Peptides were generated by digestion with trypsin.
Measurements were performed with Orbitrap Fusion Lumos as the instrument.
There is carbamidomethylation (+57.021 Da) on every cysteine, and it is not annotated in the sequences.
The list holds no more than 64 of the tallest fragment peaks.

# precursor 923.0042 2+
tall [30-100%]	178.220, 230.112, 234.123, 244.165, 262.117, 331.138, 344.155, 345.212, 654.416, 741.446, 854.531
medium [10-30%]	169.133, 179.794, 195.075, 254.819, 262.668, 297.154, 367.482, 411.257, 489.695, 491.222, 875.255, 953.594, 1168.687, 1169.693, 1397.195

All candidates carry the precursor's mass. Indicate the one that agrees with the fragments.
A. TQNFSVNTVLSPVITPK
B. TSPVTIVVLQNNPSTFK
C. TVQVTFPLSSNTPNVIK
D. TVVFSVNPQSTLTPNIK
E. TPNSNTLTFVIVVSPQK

Choice A, TQNFSVNTVLSPVITPK. Matched fragment ions of the b and y series: 10 for A, 0 for B, 0 for C, 0 for D and 0 for E.

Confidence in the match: secure, 99%
What each peak is: b2 = 230.11, int NF-CO = 234.12, y2 = 244.17, int NF = 262.12, b3 = 344.16, y3 = 345.21, int PVIT = 411.26, b4 = 491.22, y6 = 654.42, y7 = 741.45, y8 = 854.53, y9 = 953.59, y11 = 1168.69, y11 M+1 = 1169.69